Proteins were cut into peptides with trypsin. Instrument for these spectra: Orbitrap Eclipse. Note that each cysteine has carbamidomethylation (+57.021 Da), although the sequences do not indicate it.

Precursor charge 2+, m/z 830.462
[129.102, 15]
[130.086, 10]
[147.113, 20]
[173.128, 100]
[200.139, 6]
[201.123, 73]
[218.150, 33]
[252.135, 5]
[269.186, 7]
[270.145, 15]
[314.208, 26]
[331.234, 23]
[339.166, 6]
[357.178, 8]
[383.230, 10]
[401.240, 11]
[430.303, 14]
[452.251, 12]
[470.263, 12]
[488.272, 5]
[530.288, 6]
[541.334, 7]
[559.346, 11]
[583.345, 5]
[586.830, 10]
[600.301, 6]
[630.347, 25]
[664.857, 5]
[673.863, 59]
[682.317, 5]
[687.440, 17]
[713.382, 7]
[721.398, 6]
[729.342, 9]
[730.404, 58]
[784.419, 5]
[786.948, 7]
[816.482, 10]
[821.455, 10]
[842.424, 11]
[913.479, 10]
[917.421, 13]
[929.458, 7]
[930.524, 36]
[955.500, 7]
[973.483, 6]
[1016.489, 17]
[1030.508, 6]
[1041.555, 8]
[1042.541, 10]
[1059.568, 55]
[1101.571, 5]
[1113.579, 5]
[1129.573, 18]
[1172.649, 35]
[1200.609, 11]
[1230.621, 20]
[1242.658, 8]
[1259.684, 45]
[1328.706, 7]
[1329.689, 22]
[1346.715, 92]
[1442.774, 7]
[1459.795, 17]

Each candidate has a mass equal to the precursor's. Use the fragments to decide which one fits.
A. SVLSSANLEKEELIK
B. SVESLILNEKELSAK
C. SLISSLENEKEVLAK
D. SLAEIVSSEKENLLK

Answer C: SLISSLENEKEVLAK. The matched b and y ions number 2 for A, 5 for B, 28 for C and 5 for D.

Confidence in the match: 99%
Peak assignments:
129.102,y1-H2O
130.086,y1-NH3
147.113,y1
173.128,a2
200.139,y2-H2O
201.123,b2
218.150,y2
314.208,b3
331.234,y3
339.166,internal LEN-H2O
357.178,internal LEN
383.230,b4-H2O
401.240,b4
430.303,y4
470.263,b5-H2O
488.272,b5
530.288,y9(2+)
541.334,y5-H2O
559.346,y5
583.345,b6-H2O
586.830,y10(2+)
630.347,y11(2+)
664.857,y12-H2O(2+)
673.863,y12(2+)
687.440,y6
713.382,b13-NH3(2+)
721.398,y13-H2O(2+)
730.404,b7
786.948,y14(2+)
816.482,y7
821.455,precursor-H2O(2+)
930.524,y8
973.483,b9
1041.555,y9-H2O
1042.541,y9-NH3
1059.568,y9
1101.571,b10
1172.649,y10
1230.621,b11
1242.658,y11-NH3
1259.684,y11
1328.706,y12-H2O
1329.689,b12
1346.715,y12
1442.774,b13
1459.795,y13